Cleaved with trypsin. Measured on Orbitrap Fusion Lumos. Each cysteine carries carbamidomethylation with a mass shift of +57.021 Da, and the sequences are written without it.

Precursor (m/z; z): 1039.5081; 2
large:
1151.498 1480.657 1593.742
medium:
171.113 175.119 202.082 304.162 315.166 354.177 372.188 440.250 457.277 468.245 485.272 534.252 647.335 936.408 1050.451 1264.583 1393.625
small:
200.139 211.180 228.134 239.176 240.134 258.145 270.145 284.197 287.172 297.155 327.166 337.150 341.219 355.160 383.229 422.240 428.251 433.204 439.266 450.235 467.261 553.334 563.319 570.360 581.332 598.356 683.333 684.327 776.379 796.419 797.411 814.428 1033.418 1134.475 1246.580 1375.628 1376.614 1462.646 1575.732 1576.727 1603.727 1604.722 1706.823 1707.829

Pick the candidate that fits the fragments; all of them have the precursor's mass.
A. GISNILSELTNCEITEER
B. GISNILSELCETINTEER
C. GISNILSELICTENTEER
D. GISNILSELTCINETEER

Which one? A, GISNILSELTNCEITEER. Counting the matched b and y ions gives 20 for A, 16 for B, 16 for C and 17 for D.

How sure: very high
Marked peaks: 171.113: b2; 175.119: y1; 200.139: int. NI-28; 202.082: int. SN; 228.134: int. NI; 240.134: b3-18; 258.145: b3; 297.155: int. ISN-18; 304.162: y2; 315.166: int. ISN; 341.219: int. NIL; 354.177: b4-18; 355.160: b4-17; 372.188: b4; 428.251: int. ISNI; 433.204: y3; 457.277: a5; 467.261: b5-18; 468.245: b5-17; 485.272: b5; 534.252: y4; 570.360: a6; 581.332: b6-17; 598.356: b6; 647.335: y5; 776.379: y6; 796.419: b8-18; 797.411: b8-17; 814.428: b8; 936.408: y7; 1033.418: y8-17; 1050.451: y8; 1134.475: y9-17; 1151.498: y9; 1246.580: y10-18; 1264.583: y10; 1393.625: y11; 1462.646: y12-18; 1480.657: y12; 1575.732: y13-18; 1576.727: y13-17; 1593.742: y13; 1706.823: y14; 1707.829: y14 M+1